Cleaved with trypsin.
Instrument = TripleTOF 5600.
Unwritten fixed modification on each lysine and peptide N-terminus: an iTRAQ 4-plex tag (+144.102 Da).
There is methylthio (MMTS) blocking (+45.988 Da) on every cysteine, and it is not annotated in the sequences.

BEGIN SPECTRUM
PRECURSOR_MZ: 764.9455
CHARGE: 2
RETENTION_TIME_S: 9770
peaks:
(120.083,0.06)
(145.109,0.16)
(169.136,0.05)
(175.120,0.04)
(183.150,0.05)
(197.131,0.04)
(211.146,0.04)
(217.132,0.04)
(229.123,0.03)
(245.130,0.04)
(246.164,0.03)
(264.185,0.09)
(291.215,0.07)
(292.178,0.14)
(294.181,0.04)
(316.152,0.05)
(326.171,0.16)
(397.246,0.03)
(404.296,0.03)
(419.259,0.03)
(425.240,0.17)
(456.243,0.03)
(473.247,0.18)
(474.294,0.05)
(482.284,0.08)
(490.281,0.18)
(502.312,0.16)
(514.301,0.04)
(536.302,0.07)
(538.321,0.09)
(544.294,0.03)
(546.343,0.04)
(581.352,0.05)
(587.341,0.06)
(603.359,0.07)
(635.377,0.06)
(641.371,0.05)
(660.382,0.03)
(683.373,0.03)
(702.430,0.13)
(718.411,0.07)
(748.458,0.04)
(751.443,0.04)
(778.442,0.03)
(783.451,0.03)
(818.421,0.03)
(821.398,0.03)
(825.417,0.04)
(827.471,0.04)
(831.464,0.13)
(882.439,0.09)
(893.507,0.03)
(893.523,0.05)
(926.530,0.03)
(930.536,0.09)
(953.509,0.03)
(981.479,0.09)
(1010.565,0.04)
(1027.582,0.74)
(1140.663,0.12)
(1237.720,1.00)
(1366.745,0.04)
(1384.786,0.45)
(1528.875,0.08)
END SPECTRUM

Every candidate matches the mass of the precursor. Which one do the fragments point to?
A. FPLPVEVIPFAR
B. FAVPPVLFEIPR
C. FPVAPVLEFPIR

A, i.e. FPLPVEVIPFAR.

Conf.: firm
Fragment annotation: 175.12 -> y1 +R; 490.28 -> y4 +PFA; 603.36 -> y5 +I; 702.43 -> y6 +V; 831.46 -> y7 +E; 930.54 -> y8 +V; 1027.58 -> y9 +P; 514.30 -> y9(2+); 1140.66 -> y10 +L; 1237.72 -> y11 +P; 292.18 -> b1 +F; 502.31 -> b3 +PL; 827.47 -> b6 +PVE; 926.53 -> b7 +V; 473.25 -> y4-17; 1010.57 -> y9-17; 581.35 -> b4-18; 264.19 -> a1; 326.17 -> internal PVE; 425.24 -> internal PVEV; 536.30 -> internal PLPVE; 538.32 -> internal PVEVI; 635.38 -> internal PLPVEV; 120.08 -> immonium F; 145.11 -> intact tag